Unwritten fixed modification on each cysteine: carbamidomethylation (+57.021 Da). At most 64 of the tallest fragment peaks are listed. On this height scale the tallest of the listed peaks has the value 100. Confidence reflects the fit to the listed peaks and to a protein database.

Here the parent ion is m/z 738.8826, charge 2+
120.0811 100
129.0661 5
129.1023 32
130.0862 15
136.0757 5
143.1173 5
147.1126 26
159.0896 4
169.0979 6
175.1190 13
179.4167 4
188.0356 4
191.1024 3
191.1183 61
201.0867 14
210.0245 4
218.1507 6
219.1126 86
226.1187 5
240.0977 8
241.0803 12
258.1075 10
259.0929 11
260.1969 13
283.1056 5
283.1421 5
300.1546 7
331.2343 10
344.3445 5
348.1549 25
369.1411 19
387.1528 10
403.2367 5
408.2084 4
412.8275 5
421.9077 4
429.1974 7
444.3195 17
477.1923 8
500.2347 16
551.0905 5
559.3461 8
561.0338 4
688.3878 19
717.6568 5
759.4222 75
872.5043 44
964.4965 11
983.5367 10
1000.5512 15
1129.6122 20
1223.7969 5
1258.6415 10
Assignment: FAEEQLAEDLALK
Confidence: 99%
Formula: C66H105N15O23
Error: -0.1 ppm
Backbone bonds with an ion: 11 of 12
Protein: V-type proton ATPase subunit D (LOC100824871, I1J2G8)
Protein positions: 234-246
Observed mass: 1475.751 Da
Ion assignments: 120.0811 is imm F | 129.1023 is y1-H2O | 130.0862 is y1-NH3 | 147.1126 is y1 | 191.1183 is a2 | 201.0867 is int AE | 219.1126 is b2 | 240.0977 is int EQ-H2O | 241.0803 is int EE-H2O | 258.1075 is int EQ | 259.0929 is int EE | 260.1969 is y2 | 300.1546 is int DLA | 331.2343 is y3 | 348.1549 is b3 | 369.1411 is int EEQ-H2O | 387.1528 is int EEQ | 429.1974 is int LAED | 444.3195 is y4 | 477.1923 is b4 | 500.2347 is int EEQL | 559.3461 is y5 | 688.3878 is y6 | 759.4222 is y7 | 872.5043 is y8 | 983.5367 is y9-NH3 | 1000.5512 is y9 | 1129.6122 is y10 | 1258.6415 is y11

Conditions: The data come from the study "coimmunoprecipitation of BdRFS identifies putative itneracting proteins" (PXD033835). The sample was sourced from Brachypodium distachyon. Recorded for this sample: material: leaf; health: healthy; extract: co-immunoprecipitation eluate, in-gel trypsin digest. Proteolysis was carried out with trypsin. Recorded on Q Exactive HF. Charge deconvolution was applied to those fragments whose charge was readable.